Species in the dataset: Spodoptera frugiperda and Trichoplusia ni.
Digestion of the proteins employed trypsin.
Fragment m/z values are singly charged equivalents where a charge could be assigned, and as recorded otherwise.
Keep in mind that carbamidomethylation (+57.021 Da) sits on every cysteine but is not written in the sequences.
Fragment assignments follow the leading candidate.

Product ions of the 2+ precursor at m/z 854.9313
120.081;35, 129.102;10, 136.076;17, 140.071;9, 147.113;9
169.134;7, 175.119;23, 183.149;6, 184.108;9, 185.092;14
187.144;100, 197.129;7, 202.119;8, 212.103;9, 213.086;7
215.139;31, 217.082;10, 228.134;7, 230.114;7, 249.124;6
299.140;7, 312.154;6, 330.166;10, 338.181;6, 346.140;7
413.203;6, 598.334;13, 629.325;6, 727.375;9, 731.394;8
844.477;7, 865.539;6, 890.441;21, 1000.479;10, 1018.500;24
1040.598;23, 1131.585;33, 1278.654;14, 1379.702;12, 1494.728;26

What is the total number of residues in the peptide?
It contains 13 residues.

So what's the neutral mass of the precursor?
The neutral mass is 1707.848 Da, from (m/z − 1.00728) × 2.

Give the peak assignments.
m/z 175.119: y1
m/z 338.181: y2
m/z 598.334: y4
m/z 727.375: y5
m/z 890.441: y6
m/z 1018.500: y7
m/z 1131.585: y8
m/z 1278.654: y9
m/z 1379.702: y10
m/z 1494.728: y11
m/z 215.139: b2
m/z 330.166: b3
m/z 197.129: b2-H2O
m/z 312.154: b3-H2O
m/z 413.203: b4-H2O
m/z 187.144: a2
m/z 217.082: internal DT
m/z 249.124: internal TF
m/z 120.081: immonium F
m/z 136.076: immonium Y

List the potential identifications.
TIDTFLQYEFLYR 99%

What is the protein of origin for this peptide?
protein-tyrosine-phosphatase (LOC118280661, A0A9R0DZH3, Spodoptera frugiperda), residues 1437 to 1449 (shared; other genes: 2).